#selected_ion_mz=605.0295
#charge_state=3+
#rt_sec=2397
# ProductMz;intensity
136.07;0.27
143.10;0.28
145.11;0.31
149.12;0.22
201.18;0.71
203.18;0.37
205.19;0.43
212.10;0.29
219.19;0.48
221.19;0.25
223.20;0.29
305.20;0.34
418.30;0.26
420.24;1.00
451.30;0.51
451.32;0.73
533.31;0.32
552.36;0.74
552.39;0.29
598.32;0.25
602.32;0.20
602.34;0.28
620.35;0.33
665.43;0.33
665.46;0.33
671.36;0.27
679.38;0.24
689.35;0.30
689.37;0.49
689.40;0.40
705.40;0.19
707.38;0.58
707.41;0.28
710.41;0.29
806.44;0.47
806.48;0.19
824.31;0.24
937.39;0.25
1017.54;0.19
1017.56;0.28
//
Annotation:
451.32 y1 +K(itraq8)
552.36 y2 +T
665.46 y3 +L
420.24 b1 +(itraq8)-D
533.31 b2 +L
620.35 b3 +S
707.38 b4 +S
806.44 b5 +V
602.34 b3-H2O
689.37 b4-H2O
1017.56 b7-H2O
679.38 a4
Likeliest peptide: (itraq8)-DLSSVQTLLTK(itraq8)
Probability correct: 99%
Modifications: an iTRAQ 8-plex tag on the N-terminus and an iTRAQ 8-plex tag on K11
Formula: C66[13C]14H141N19[15N]2O25
Error: -8.3 ppm
Matched intensity: 40%
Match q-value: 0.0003
Protein match: Spectrin alpha, non-erythrocytic 1 (SPTAN1, A0ABI8AFI9)
Protein positions: 2012-2022
Protein's organism: Felis catus
Order not fixed by the main ion series: Q6-L8

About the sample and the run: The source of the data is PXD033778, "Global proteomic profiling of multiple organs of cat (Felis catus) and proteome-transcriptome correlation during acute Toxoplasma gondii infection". Sample organism: Felis catus. Recorded for this sample: time: 7 days post-infection. The digesting enzyme was trypsin. The peptides were measured on TripleTOF 5600.